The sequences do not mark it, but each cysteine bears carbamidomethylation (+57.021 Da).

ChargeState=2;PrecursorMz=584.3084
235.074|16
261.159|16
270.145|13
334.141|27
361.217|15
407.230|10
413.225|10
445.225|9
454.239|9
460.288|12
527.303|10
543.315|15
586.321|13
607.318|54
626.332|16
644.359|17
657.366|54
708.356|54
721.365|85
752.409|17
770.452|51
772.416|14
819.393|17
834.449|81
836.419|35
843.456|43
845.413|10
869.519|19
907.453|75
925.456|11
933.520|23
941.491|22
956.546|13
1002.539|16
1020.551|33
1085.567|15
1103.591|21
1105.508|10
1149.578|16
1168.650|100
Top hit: FLAQTEALM(+15.99)K - 0.99
Modifications: oxidation on M9 | Monoisotopic mass: 1166.6005 Da | Precursor mass error: +1.5 ppm | Cleavages seen: 6 of 9 | Precursor neutral mass: 1166.602 Da | Peptide ends: one end was not made by the enzyme
Ion assignments: 907.453 -> y8; 607.318 -> y5; 708.356 -> y6; 843.456 -> y8-CH4SO; 836.419 -> y7; 1020.551 -> y9; 819.393 -> y7-NH3; 644.359 -> y6-CH4SO; 261.159 -> b2; 1002.539 -> y9-H2O; 543.315 -> y5-CH4SO; 772.416 -> y7-CH4SO; 956.546 -> y9-CH4SO; 407.230 -> y3; 445.225 -> y8-H2O(2+); 454.239 -> y8(2+)

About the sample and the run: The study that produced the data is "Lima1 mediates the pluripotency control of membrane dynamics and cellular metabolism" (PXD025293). This sample is of Mus musculus origin. Recorded for this sample: treatment: proximity-dependent biotinylation of Lima1 interactors; extract: anti-biotin antibody enrichment of biotinylated peptides. The proteins were cleaved with trypsin. Instrument used: timsTOF Pro. The software merged each recognised isotope cluster into one peak at charge 1.